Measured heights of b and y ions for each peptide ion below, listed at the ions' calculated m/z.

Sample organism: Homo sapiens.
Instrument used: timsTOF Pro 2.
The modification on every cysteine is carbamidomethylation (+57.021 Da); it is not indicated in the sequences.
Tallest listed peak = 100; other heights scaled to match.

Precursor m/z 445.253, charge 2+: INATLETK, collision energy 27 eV
299.171 30 b3
377.203 38 y3
400.219 33 b4
490.287 36 y4
591.335 51 y5
642.346 44 b6
662.372 67 y6
743.393 4 b7
776.415 100 y7

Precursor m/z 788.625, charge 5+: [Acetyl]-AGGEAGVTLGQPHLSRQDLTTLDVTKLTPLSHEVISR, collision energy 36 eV
228.098 43 b3
302.177 30 y5++
357.140 60 b4
370.706 49 y6++
375.235 35 y3
414.222 66 y7++
428.178 100 b5
470.764 80 y8++
474.303 41 y4
485.199 41 b6
519.291 59 y9++
569.814 65 y10++
584.267 29 b7
603.346 65 y5
685.315 66 b8
690.404 69 y12++
740.405 25 y6
740.928 38 y13++
790.462 32 y14++
827.437 43 y7
847.975 36 y15++
851.437 8 b17++
855.421 19 b10
940.521 35 y8
983.479 38 b11
1005.565 34 y18++
1037.574 34 y9
1062.107 48 y19++
1066.540 19 b21++
1119.621 39 y20++
1138.621 24 y10
1183.650 14 y21++
1251.706 15 y11

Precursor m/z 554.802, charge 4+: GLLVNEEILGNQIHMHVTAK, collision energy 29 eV
284.197 41 b3
319.198 52 y3
418.266 43 y4
532.787 55 y9++
555.325 45 y5
589.809 60 y10++
618.319 100 y11++
626.351 18 b6
674.861 87 y12++
686.365 38 y6
731.403 51 y13++
755.393 30 b7
795.925 42 y14++
823.424 34 y7
868.477 16 b8
917.467 42 y16++
936.508 19 y8
1064.567 14 y9
1178.610 53 y10
1235.631 47 y11

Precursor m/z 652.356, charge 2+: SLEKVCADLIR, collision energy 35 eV
288.203 25 y2
330.166 30 b3
401.287 66 y3
458.261 41 b4
516.314 28 y4
557.329 29 b5
587.351 39 y5
717.360 5 b6
747.382 100 y6
846.450 66 y7
903.424 26 b8
974.545 34 y8
1016.508 21 b9
1103.588 32 y9

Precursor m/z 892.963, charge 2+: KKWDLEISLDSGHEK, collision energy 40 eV
257.197 87 b2
276.155 39 y2
413.214 95 y3
443.277 58 b3
470.236 35 y4
557.268 78 y5
558.303 62 b4
671.388 88 b5
672.295 51 y6
785.379 34 y7
800.430 31 b6
872.411 64 y8
913.514 46 b7
985.495 100 y9
1000.546 9 b8
1113.630 34 b9
1114.537 64 y10
1227.622 41 y11
1228.657 39 b10
1342.649 57 y12
1372.711 59 b12
1528.728 35 y13

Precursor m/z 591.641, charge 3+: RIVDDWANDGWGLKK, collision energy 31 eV
275.208 17 y2
369.261 24 b3
388.292 13 y3
393.201 29 b6++
445.313 15 y4
484.288 20 b4
485.741 26 b8++
587.804 19 y10++
599.315 100 b5
631.393 24 y5
645.317 21 y11++
688.414 20 y6
785.394 42 b6
803.441 21 y7
813.905 38 b14++
856.431 10 b7
917.484 31 y8
970.474 11 b8
988.521 32 y9
1085.501 13 b9
1142.522 19 b10

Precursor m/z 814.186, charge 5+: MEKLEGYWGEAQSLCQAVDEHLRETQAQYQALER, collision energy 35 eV
261.090 56 b2
304.162 44 y2
389.185 31 b3
390.206 30 y6++
417.246 65 y3
488.283 50 y4
502.269 34 b4
519.242 39 b8++
547.752 92 b9++
612.274 70 b10++
616.341 57 y5
631.312 49 b5
647.792 42 b11++
688.333 40 b6
711.822 41 b12++
746.879 35 y12++
755.338 52 b13++
779.405 90 y6
803.421 74 y13++
851.397 85 b7
871.950 61 y14++
891.895 54 b15++
907.463 14 y7
936.472 43 y15++
955.924 100 b16++
978.500 35 y8
993.985 61 y16++
1037.476 54 b8
1043.519 65 y17++
1079.038 66 y18++
1094.498 63 b9
1106.559 46 y9
1143.067 32 y19++
1223.082 93 y20++
1223.540 34 b10
1231.541 45 b21++
1279.624 41 y21++
1294.577 23 b11
1323.141 73 y22++
1336.649 28 y11

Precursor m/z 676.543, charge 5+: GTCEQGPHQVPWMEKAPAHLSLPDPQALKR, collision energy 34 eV
303.214 40 y2
319.107 23 b3
356.727 50 y6++
416.298 26 y3
434.174 51 b8++
448.150 29 b4
462.767 27 y8++
487.335 50 y4
519.309 57 y9++
562.825 41 y10++
596.264 38 b11++
615.394 29 y5
619.367 33 y11++
687.896 37 y12++
712.446 100 y6
754.824 38 b13++
771.941 13 y14++
807.460 36 y15++
827.473 27 y7
867.341 73 b8
871.507 31 y16++
918.911 33 b16++
924.526 27 y8
936.029 37 y17++
995.400 27 b9
1001.549 22 y18++
1037.610 21 y9
1071.486 27 b19++
1094.468 21 b10
1094.588 44 y19++
1124.642 37 y10
1143.115 31 y20++
1191.521 13 b11
1237.726 18 y11
1276.612 34 b23++

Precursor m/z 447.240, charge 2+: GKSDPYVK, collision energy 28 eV
246.181 72 y2
388.183 63 b4
409.245 82 y3
506.297 85 y4
621.324 100 y5
648.299 44 b6
708.356 71 y6

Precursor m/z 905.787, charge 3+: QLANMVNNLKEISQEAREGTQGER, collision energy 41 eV
242.150 36 b2
304.162 47 y2
313.187 55 b3
427.230 41 b4
466.731 36 y8++
502.249 31 y9++
558.270 40 b5
647.311 55 y6
657.339 32 b6
674.316 40 y12++
730.858 100 y13++
776.353 53 y7
795.379 50 y14++
856.935 69 b15++
859.427 35 y15++
885.425 58 b8
892.454 33 b16++
915.969 41 y16++
972.990 35 y17++
1003.492 27 y9
1030.012 86 y18++
1035.026 30 b18++
1063.537 39 b19++
1079.546 58 y19++
1145.066 42 y20++
1202.088 70 y21++
1237.606 58 y22++
1255.646 52 b11
1271.122 28 b23++
1294.148 39 y23++

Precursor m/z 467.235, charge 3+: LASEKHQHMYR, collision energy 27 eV
338.182 13 y2
436.203 55 y6++
469.223 19 y3
500.251 24 y7++
606.282 68 y4
608.288 100 y9++
643.807 95 y10++
734.340 80 y5
871.399 24 y6
999.494 9 y7